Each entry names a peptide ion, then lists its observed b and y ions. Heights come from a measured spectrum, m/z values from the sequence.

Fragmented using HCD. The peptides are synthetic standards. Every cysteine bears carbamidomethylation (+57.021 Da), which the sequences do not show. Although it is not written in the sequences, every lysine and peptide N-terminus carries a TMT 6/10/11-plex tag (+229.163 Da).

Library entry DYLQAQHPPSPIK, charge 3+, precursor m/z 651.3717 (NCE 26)
293.710, 3.7 y3^2
345.197, 1.9 b1
376.276, 3.7 y1
385.752, 3.7 y5^2
434.279, 100.0 y6^2
502.808, 7.4 y7^2
508.260, 1.9 b2
543.282, 25.9 b7^2
586.413, 11.1 y3
591.809, 5.6 b8^2
621.345, 3.7 b3
673.445, 5.6 y4
683.851, 3.7 b10^2
749.403, 7.4 b4
770.497, 20.4 y5
820.440, 7.4 b5
867.550, 31.5 y6
948.499, 31.5 b6
1085.558, 25.9 b7

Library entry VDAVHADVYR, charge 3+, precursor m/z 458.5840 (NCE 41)
175.119, 25.0 y1
329.239, 9.0 b1
338.182, 6.0 y2
376.219, 4.0 b5^2
380.690, 7.0 y6^2
411.737, 1.0 b6^2
437.251, 34.0 y3
444.266, 100.0 b2
469.251, 6.0 b7^2
515.303, 72.0 b3
552.278, 14.0 y4
614.371, 27.0 b4
623.315, 31.0 y5
760.374, 7.0 y6

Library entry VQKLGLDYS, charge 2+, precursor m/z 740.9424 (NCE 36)
269.113, 1.0 y2
329.239, 11.0 b1
457.297, 6.0 b2
464.323, 9.0 b4^2
492.834, 17.0 b5^2
549.376, 10.0 b6^2
606.889, 100.0 b7^2
688.421, 8.0 b8^2
814.555, 1.0 b3
984.661, 1.0 b5
1024.588, 2.0 y7
1152.646, 4.0 y8

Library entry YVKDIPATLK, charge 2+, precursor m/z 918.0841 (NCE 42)
376.276, 46.0 y1
393.234, 43.0 b1
489.360, 15.0 y2
492.302, 19.0 b2
539.339, 3.0 b5^2
587.865, 2.0 b6^2
590.407, 14.0 y3
623.384, 3.0 b7^2
661.445, 6.0 y4
758.497, 47.0 y5
849.560, 13.0 b3
871.581, 12.0 y6
964.587, 100.0 b4
986.608, 4.0 y7
1077.671, 14.0 b5
1245.761, 2.0 b7

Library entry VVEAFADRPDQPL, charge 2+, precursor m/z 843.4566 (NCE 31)
229.155, 12.0 y2
329.239, 26.0 b1
357.213, 2.0 y3
428.307, 11.0 b2
557.350, 11.0 b3
559.314, 10.0 b8^2
569.293, 2.0 y5
628.387, 6.0 b4
665.354, 100.0 b10^2
725.394, 12.0 y6
729.383, 20.0 b11^2
775.455, 4.0 b5
777.909, 2.0 b12^2
840.421, 1.0 y7
846.492, 2.0 b6
911.458, 2.0 y8
961.519, 7.0 b7
1058.526, 2.0 y9
1129.564, 4.0 y10
1258.606, 3.0 y11
1329.700, 1.0 b10
1357.675, 5.0 y12

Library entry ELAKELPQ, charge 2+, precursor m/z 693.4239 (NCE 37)
147.076, 8.0 y1
244.129, 45.0 y2
357.213, 3.0 y3
359.213, 18.0 b1
450.800, 11.0 b4^2
472.297, 9.0 b2
515.321, 100.0 b5^2
543.334, 9.0 b3
571.863, 80.0 b6^2
620.389, 7.0 b7^2
843.514, 4.0 y5
900.592, 5.0 b4
914.551, 4.0 y6
1027.635, 5.0 y7
1029.635, 15.0 b5
1142.719, 8.0 b6